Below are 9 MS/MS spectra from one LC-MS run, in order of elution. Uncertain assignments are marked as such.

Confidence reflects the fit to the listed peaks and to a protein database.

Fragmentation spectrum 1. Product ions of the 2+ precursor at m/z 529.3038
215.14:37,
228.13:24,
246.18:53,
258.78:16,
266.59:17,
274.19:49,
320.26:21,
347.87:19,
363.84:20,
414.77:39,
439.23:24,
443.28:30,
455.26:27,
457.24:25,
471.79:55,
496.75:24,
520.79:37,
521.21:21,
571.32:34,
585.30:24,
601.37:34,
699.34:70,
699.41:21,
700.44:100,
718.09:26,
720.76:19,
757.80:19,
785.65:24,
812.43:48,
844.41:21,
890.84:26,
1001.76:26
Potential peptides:
1. DGGKVQNLVK - confident
Labelled peaks: y2 246.18, y5 601.37, y6 700.44, y7(2+) 414.77, y8(2+) 443.28, y9(2+) 471.79, b5 457.24, b6 585.30, b7 699.34, b8 812.43, b5-H2O 439.23, p-NH3(2+) 520.79, internal VQ 228.13, internal VQNL 455.26

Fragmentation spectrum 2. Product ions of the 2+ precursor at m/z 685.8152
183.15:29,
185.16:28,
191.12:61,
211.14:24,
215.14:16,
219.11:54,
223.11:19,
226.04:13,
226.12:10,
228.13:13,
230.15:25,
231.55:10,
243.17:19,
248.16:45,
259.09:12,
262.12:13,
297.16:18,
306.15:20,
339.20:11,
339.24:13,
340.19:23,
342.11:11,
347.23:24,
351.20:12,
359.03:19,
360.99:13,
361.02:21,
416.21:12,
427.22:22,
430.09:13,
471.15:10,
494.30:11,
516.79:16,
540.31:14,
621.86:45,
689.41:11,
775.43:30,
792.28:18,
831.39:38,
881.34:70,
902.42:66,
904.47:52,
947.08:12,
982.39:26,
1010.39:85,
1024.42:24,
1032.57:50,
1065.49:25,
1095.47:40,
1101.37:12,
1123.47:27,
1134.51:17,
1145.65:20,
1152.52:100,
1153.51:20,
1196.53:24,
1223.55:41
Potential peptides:
1. FASYAGFDEITK plus a sodium ion in place of a proton (+21.982 Da), site not determined - fairly confident
Labelled peaks: y2 248.16, y7 831.39, y8 902.42, y9 1065.49, y10 1152.52, y11 1223.55, b2 219.11, b3 306.15, b8 881.34, b9 1010.39, b10 1123.47, y2-H2O 230.15, y10-H2O 1134.51, a2 191.12, a9 982.39, a10 1095.47, internal IT 215.14

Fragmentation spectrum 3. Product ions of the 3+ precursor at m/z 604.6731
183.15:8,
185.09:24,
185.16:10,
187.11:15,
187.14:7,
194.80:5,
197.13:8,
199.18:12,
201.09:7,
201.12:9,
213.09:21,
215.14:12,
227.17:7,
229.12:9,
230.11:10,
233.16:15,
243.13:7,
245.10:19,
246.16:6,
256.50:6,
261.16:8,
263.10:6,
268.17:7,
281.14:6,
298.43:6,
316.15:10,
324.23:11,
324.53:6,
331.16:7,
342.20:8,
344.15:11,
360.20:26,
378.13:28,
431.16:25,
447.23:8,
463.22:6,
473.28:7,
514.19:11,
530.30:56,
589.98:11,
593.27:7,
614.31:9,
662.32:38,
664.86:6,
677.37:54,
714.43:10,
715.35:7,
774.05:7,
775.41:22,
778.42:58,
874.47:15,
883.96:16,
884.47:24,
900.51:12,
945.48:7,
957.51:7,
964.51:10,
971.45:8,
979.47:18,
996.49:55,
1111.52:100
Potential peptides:
1. SVELNAPLIVISQSGGAR via the M+1 peak - confident
Labelled peaks: y2 246.16, y4 360.20, y5 447.23, y7 662.32, y8 775.41, y9 874.47, b2 187.11, b3 316.15, b6 614.31

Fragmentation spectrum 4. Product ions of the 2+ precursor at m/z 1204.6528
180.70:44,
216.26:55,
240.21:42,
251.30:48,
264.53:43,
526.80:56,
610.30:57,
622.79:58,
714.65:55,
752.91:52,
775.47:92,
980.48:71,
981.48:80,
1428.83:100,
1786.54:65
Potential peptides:
1. GNSIHTAGELPAVGSQLPAFTLVK via the M+1 peak - tentative
Labelled peaks: y7 775.47, b6 610.30, b10 980.48, b10+i 981.48

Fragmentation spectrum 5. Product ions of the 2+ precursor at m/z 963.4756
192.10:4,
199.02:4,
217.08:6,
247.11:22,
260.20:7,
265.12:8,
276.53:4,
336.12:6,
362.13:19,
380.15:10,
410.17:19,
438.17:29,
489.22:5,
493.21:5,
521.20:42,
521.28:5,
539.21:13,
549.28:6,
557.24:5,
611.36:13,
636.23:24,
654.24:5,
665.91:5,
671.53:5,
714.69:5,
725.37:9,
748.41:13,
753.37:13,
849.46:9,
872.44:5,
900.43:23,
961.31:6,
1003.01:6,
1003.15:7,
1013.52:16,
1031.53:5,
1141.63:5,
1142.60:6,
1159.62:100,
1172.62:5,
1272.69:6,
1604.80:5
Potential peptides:
1. [Glu->pyro-Glu]-EYYTDIPVNTHGFFLK - leaning
Labelled peaks: y2 260.20, y5 611.36, y6 748.41, y7 849.46, y10 1159.62, b3 438.17, b4 539.21, b5 654.24, y10-NH3 1142.60, b4-H2O 521.20, b5-H2O 636.23, a2 247.11, a3 410.17, internal TD 217.08, internal YT 265.12, internal YTD-H2O 362.13, internal YTD 380.15, internal HGFF 489.22, internal PVNTH 549.28

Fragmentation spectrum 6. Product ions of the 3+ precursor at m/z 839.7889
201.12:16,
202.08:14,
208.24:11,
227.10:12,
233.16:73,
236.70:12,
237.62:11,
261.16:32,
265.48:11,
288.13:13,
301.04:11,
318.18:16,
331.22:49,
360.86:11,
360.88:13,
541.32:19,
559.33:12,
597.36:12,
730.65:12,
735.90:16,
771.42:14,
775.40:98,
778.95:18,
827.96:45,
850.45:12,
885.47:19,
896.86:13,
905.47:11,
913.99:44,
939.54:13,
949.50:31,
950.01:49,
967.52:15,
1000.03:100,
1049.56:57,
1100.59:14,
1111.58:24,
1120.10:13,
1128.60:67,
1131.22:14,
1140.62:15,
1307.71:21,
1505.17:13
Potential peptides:
1. LFGTVTAGDIAEALKAQGVDIDRR via the M+1 peak - confident
Labelled peaks: y2 331.22, y4 559.33, y13(2+) 735.90, y14(2+) 771.42, y15(2+) 827.96, y16(2+) 885.47, y17(2+) 913.99, y18(2+) 949.50, y19(2+) 1000.03, y20(2+) 1049.56, y22(2+) 1128.60, b2 261.16, b3 318.18, y4-H2O 541.32, y10-NH3 1140.62, y17-NH3(2+) 905.47, y22-NH3(2+) 1120.10, a2 233.16, internal TV 201.12, y18(2+)+i 950.01

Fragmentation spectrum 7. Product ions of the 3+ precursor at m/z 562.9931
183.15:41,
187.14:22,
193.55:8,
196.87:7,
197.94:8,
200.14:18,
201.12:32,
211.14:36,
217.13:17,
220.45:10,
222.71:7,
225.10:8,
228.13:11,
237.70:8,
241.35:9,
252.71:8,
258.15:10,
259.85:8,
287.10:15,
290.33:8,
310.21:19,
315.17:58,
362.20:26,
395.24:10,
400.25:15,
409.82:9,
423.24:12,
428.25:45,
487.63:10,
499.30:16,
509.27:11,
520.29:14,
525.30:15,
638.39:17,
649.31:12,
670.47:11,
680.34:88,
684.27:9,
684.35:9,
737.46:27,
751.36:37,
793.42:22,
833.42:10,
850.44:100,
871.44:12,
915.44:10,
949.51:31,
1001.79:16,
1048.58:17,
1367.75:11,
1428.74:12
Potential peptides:
1. SLNIPIVVGLGNFSQK via the M+1 peak - confident
Labelled peaks: y3 362.20, y4 509.27, y6 680.34, y7 793.42, y8 850.44, y9 949.51, y10 1048.58, b2 201.12, b3 315.17, b4 428.25, b5 525.30, b6 638.39, b7 737.46, y2-NH3 258.15, y8-NH3 833.42, a4 400.25, internal IP-CO 183.15, internal LN-CO 200.14, internal IP 211.14, internal LN 228.13, internal PIV 310.21

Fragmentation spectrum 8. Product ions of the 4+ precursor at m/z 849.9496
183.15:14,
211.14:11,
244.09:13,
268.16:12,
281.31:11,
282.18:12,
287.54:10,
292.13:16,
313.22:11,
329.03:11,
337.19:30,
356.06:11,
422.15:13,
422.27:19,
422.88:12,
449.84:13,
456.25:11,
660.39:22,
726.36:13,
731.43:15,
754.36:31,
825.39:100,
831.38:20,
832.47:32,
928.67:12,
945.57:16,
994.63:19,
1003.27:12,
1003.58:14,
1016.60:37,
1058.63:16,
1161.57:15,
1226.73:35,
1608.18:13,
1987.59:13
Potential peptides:
1. HIM[Oxidation]ENIAPLGSVYQAGTLSGN[Deamidated]PLALTAGLETLK - tentative
2. HIM[Oxidation]ENIAPLGSVYQAGTLSGNPLALTAGLETLK via the M+1 peak - doubtful
3. HIM[Oxidation]ENIAPLGSVYQ[Deamidated]AGTLSGNPLALTAGLETLK - doubtful
A deamidated peptide is hard to tell from a heavier isotope of the unmodified one.
Labelled peaks (first sequence): y6 660.39, y7 731.43, y8 832.47, y9 945.57, y10 1016.60, y12 1226.73, b6 754.36, b7 825.39, b11-H2O 1161.57, a6 726.36, internal PL-CO 183.15, internal PL 211.14, internal EN 244.09, internal PLG 268.16, internal IAP 282.18, internal YQ 292.13

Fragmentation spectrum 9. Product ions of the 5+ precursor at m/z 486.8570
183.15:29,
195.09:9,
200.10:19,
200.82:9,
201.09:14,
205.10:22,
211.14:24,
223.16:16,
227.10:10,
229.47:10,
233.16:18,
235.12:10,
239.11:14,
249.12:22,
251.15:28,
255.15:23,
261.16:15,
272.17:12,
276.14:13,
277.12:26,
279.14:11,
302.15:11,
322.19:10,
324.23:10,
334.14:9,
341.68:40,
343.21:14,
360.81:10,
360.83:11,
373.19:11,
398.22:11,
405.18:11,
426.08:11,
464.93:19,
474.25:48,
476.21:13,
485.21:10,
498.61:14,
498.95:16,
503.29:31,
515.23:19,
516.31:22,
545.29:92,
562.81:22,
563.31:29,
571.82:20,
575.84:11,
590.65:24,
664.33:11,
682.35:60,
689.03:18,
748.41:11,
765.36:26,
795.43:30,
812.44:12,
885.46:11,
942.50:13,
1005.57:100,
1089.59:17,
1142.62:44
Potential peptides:
1. AAGFEALFETHIHPLLHAMAPR via the M+1 peak - confident
Labelled peaks: y2 272.17, y3 343.21, y4 474.25, y5 545.29, y6 682.35, y6(2+) 341.68, y7 795.43, y7(2+) 398.22, y9 1005.57, y9(2+) 503.29, y10 1142.62, y10(2+) 571.82, y12(3+) 464.93, y13(3+) 498.61, y15(2+) 885.46, y15(3+) 590.65, b3 200.10, b5 476.21, y2-NH3 255.15, internal PL-CO 183.15, internal EA 201.09, internal GF 205.10, internal PL 211.14, internal HI-CO 223.16, internal LF-CO 233.16, internal HP 235.12, internal TH 239.11, internal FE-CO 249.12, internal HI 251.15, internal LF 261.16, internal AGF 276.14, internal FE 277.12, internal LHA 322.19, internal GFE 334.14, internal AGFE 405.18, internal FETH 515.23, y13(3+)+i 498.95

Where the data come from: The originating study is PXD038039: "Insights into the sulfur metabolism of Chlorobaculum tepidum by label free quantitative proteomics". Organism of origin: Chlorobaculum tepidum TLS. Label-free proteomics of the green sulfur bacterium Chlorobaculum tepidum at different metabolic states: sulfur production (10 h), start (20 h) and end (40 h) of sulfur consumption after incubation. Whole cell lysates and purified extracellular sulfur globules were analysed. Sample conditions: material: whole cell lysate; time: 40 hours post incubation. Enzymatic digestion was performed using trypsin. Precursor fragmentation: HCD.